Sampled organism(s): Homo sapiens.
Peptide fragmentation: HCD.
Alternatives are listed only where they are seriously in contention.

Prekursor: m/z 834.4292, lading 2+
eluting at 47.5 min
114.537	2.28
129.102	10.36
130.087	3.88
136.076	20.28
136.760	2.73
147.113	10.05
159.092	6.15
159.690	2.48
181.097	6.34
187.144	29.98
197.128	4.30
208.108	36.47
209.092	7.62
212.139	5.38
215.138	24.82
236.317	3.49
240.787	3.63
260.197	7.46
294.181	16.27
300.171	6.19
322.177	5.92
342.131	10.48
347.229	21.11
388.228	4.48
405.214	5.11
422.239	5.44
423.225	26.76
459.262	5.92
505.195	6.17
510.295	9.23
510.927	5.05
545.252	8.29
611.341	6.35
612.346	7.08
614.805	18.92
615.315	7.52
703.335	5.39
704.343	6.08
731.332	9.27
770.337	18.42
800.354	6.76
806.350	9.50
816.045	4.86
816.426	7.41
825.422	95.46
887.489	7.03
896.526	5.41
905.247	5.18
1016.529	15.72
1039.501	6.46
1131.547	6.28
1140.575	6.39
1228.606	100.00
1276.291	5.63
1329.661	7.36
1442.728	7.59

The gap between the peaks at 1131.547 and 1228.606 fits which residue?
A gap of 97.059 fits proline (P), residue mass 97.053.

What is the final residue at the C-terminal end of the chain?
Residue: lysine (K).

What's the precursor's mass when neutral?
From (m/z − 1.00728) × 2 we get 1666.844 Da.

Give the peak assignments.
y1 +K (147.11); y2 +L (260.20); y3 +S (347.23); y4 +Y (510.30); y5 +T (611.34); y7 +YL (887.49); y8 +E (1016.53); y9 +D (1131.55); y10 +P (1228.61); y10^2+ (614.81); y11 +T (1329.66); y12 +L (1442.73); y1-18 (129.10); y1-17 (130.09); b2-18 (208.11); b2-17 (209.09); b3-17 (322.18); b4-18 (422.24); b4-17 (423.23); b9-18 (1039.50); prec-18^2+ (825.42); int. LT-28 (187.14); int. LT-18 (197.13); int. LT (215.14); int. PDE (342.13); int. PDEY (505.20); immonium Y (136.08)

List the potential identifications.
QPLTPDEYLTYSLK (near certain, 99%)

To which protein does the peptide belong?
Guanylate-binding protein 1 (GBP1, P32455), residues 194 to 207.

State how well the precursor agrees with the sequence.
The error is -0.9 ppm relative to the theoretical m/z of 834.4300.

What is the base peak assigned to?
m/z 1228.606 is labelled y10, which refers to the last 10 residues (PDEYLTYSLK), charge 1+.